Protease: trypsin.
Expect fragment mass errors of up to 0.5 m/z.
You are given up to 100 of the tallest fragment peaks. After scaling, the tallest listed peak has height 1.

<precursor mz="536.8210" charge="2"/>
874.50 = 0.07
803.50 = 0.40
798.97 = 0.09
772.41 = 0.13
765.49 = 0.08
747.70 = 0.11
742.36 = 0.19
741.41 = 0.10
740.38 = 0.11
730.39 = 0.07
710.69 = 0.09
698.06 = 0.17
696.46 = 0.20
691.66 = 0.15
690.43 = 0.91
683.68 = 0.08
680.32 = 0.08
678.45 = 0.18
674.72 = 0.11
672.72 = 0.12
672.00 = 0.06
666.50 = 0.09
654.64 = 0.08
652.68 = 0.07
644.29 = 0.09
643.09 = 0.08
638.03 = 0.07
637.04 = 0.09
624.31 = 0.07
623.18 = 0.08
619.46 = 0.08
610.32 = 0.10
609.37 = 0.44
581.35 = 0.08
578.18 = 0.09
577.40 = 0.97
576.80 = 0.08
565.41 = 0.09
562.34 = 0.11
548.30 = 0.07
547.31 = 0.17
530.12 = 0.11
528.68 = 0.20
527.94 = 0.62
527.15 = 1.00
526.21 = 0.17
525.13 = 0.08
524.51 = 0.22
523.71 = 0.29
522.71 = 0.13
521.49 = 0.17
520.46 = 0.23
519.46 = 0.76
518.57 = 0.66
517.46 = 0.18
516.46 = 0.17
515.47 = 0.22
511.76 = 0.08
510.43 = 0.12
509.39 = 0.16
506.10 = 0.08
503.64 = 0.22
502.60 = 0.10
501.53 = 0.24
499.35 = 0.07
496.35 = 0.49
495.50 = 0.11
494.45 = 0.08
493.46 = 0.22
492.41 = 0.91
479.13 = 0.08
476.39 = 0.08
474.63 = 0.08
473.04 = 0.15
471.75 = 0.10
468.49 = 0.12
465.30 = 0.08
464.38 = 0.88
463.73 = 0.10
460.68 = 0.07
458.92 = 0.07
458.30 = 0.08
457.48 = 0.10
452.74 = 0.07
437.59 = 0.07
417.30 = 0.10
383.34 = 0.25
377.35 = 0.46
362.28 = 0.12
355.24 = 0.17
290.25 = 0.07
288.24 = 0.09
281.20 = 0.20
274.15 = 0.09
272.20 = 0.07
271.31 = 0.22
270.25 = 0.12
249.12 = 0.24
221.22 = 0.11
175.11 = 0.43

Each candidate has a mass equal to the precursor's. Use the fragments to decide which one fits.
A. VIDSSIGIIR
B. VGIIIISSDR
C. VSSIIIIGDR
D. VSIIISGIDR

Choose B, VGIIIISSDR.

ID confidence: 99%
Fragment matches: 175.11 is y1; 270.25 is b3; 290.25 is y2; 377.35 is y3; 383.34 is b4; 458.92 is y8^2; 464.38 is y4; 465.30 is y4+i; 496.35 is b5; 577.40 is y5; 609.37 is b6; 610.32 is b6+i; 678.45 is b7-H2O; 690.43 is y6; 696.46 is b7; 765.49 is b8-H2O; 803.50 is y7